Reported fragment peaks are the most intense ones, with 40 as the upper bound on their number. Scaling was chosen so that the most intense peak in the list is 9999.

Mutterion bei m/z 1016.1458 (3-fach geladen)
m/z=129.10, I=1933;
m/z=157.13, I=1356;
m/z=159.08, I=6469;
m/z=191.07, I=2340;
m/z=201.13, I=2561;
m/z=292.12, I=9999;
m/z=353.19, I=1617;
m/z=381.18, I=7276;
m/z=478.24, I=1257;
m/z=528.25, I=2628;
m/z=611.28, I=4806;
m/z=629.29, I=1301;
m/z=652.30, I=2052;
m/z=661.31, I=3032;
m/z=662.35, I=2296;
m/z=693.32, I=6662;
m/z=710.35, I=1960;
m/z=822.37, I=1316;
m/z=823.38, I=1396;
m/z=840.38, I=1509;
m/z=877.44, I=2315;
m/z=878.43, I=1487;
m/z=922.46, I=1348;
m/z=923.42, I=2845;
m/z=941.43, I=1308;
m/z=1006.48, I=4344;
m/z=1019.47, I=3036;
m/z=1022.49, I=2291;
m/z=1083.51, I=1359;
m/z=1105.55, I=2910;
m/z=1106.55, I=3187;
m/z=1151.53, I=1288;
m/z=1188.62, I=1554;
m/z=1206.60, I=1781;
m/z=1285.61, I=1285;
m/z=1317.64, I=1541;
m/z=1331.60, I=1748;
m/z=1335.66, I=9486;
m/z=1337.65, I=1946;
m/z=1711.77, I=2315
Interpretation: AIKDYASQEVTEPGPEPSQPSSQQTVTGD (90%)
Mods: none
Chemical formula: C128H200N34O52
Mass error: +3.4 ppm
Backbone bonds with an ion: 10 of 28
Organism: Acididesulfobacillus acetoxydans
Explained peaks: a2 at 157.13, AS internal at 159.08, y2 at 191.07, VT internal at 201.13, y3 at 292.12, EPGP internal at 381.18, PSSQQ internal at 528.25, PSSQQT internal at 629.29, b6 at 662.35, b8 at 877.44, b18-18^2 at 941.43, b9 at 1006.48, y10 at 1019.47, b10 at 1105.55, b10 13C at 1106.55, b11 at 1206.60, b12-18 at 1317.64, y13 at 1331.60, b12 at 1335.66, y17 at 1711.77

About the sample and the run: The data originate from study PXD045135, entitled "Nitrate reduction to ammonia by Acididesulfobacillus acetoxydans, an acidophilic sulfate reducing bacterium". The sample under study is from Acididesulfobacillus acetoxydans. Conditions of this sample: strain: DSM 29876; material: cells; medium: anoxic basal medium with glycerol and yeast extract; time: mid-exponential phase; treatment: sulfate as electron acceptor (20 mM sulfate). Digestion protease: trypsin. Note that the data were acquired on Orbitrap Exploris 480 with HCD fragmentation.